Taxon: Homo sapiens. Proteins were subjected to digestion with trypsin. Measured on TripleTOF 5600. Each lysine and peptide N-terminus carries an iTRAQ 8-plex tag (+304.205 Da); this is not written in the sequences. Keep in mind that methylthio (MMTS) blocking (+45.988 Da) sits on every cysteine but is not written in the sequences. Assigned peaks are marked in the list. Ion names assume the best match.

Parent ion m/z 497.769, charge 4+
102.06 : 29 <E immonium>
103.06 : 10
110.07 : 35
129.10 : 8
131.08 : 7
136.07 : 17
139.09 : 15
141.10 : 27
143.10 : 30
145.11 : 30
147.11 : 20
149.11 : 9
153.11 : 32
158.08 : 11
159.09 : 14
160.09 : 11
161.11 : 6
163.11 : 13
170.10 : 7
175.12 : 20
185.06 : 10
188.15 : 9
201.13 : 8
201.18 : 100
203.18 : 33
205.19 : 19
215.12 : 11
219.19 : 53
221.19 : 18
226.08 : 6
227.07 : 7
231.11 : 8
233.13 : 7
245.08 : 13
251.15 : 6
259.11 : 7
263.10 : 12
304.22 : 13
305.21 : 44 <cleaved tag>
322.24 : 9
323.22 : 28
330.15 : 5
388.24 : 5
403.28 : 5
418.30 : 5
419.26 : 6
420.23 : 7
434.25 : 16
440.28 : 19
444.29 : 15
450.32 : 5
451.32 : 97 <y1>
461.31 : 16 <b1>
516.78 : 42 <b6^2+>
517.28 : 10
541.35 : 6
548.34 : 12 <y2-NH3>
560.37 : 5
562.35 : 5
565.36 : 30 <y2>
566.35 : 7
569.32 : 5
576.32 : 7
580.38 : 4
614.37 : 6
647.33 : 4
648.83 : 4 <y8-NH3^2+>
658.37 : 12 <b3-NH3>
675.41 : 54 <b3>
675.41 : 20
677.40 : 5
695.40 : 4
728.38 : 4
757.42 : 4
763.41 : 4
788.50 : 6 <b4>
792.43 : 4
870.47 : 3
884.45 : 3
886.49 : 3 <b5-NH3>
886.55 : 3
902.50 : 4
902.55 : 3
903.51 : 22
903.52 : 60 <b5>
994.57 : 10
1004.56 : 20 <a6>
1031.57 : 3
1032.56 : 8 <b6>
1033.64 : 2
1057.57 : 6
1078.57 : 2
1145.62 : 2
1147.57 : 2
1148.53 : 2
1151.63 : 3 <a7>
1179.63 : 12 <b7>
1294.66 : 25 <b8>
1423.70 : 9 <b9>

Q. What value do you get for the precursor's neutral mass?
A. The m/z less the proton mass (1.00728), all multiplied by 4, is 1987.047 Da.

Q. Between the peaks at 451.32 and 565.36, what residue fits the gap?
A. The gap is 114.04, which matches asparagine (N), residue mass 114.04.

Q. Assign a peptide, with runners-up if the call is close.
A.
* RVDIDEFDENK (high)